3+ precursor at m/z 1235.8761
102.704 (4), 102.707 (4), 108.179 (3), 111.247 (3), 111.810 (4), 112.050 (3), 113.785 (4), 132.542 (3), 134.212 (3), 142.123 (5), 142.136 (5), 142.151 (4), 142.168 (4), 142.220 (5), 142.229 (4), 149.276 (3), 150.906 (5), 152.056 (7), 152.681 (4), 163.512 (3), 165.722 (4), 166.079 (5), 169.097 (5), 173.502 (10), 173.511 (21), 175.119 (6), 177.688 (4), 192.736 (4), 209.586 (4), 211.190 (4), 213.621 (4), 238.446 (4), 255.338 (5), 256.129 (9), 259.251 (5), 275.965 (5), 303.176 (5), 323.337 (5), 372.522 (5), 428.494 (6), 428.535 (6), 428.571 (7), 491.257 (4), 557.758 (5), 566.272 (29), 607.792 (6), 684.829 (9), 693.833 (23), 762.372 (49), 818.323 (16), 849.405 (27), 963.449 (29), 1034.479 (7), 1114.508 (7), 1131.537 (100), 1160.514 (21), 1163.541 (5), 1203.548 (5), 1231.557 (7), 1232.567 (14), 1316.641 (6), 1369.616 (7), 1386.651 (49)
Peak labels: y1+ at 175.119 | y2+ at 303.176 | y4+ at 491.257 | y7+ at 762.372 | y8+ at 849.405 | y9+ at 963.449 | y10+ at 1034.479 | y11+ at 1131.537 | y11++ at 566.272 | y14+ at 1386.651 | y14++ at 693.833 | b8+ at 818.323 | b11+ at 1160.514 | b12+ at 1231.557 | y11-NH3+ at 1114.508 | y11-NH3++ at 557.758 | y12-H2O++ at 607.792 | y14-H2O++ at 684.829 | int PA at 169.097 | int PGT at 256.129
Assignment: GSETDGRDQTIALEEC[+57.0215]NQEGEPGTPANSPSSTSQR
Reliability: 90%
Modified residues: carbamidomethylation on C16
Elemental formula: C145H233N47O65S
Theoretical neutral mass: 3704.6092 Da
Explained intensity: 65%
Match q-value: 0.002
Precursor neutral mass: 3704.606 Da
Order not shown by the fragments: G1-D8, Q9-I11, L13-E21, P22-T24, P29-S31, T32-S33

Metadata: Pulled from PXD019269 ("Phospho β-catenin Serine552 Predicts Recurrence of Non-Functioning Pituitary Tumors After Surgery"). The sample was obtained from Homo sapiens. Phosphoproteomic comparison of non-functioning pituitary neuroendocrine tumours grouped as non-invasive/non-recurrent, invasive and recurrent, aiming to find phosphorylation markers of recurrence after surgery. Tumour lysates were pooled per subgroup, TMT 4-plex labelled, combined, fractionated into 12 fractions and each fraction run in duplicate. Conditions of this sample: material: pituitary tumour tissue; clinical group: non-functioning pituitary tumour; extract: TiO2 phosphopeptide enrichment; tmt channels: non-invasive/non-recurrent (126), invasive (127, 129), recurrent (130); fraction: bRPLC fraction 1. Proteolytic enzyme: trypsin. Data were collected with HCD fragmentation on LTQ Orbitrap.